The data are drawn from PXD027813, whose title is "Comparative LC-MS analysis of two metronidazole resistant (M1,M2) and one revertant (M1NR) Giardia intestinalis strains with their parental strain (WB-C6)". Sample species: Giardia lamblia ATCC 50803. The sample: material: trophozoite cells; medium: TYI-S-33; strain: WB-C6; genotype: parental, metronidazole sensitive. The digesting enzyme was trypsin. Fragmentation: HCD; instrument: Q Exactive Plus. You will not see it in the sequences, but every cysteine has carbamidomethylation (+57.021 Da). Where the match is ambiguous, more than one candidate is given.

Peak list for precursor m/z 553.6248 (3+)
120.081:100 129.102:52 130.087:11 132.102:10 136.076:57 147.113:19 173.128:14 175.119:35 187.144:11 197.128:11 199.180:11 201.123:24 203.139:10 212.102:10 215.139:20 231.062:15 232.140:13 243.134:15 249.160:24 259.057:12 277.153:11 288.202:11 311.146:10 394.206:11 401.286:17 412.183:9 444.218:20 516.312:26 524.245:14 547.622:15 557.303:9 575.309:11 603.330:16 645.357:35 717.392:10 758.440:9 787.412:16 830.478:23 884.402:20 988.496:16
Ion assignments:
175.119,y1 +R
288.202,y2 +L
401.286,y3 +L
516.312,y4 +D
645.357,y5 +E
758.440,y6 +I
988.496,y8 +DD
212.102,b2-18
412.183,b4-18
884.402,b8-17
547.622,prec-18(3+)
Peptide: QTEALKDDIEDLLR
Chance of being right: 0.99
Formula: C70H119N19O27; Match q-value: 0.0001; Protein match: Uncharacterized protein (GL50803_0016944, D3KG04); Protein positions: 1274-1287; Species: Giardia intestinalis; Precursor neutral mass: 1657.853 Da